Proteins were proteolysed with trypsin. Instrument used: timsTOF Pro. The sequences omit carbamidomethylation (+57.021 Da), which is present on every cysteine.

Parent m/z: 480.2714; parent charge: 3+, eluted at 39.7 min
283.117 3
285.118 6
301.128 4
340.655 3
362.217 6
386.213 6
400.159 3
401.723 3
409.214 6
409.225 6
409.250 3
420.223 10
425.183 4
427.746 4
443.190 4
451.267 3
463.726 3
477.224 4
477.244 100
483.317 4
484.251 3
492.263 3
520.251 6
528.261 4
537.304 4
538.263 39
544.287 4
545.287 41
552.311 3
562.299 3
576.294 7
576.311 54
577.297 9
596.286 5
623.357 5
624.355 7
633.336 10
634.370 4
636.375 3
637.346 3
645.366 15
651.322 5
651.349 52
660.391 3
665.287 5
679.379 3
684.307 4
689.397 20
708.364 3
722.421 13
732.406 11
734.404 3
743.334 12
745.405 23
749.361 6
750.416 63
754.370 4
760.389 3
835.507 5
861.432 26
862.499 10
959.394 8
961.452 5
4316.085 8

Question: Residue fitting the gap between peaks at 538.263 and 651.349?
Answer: Observed difference: 113.086. Matching residue: leucine or isoleucine (L/I). Residue mass: 113.084.

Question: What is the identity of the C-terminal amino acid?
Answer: Arginine (R).

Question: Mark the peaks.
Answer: y4 at 420.223, y5 at 477.244, b5-H2O at 520.251, b5 at 538.263, y6 at 576.311, a6 at 623.357, b6-H2O at 633.336, b6 at 651.349, y7 at 689.397, a7 at 722.421, b7-H2O at 732.406, b7 at 750.416

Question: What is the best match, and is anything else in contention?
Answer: ASIHEIVLVGGSTR
Match probability: 0.99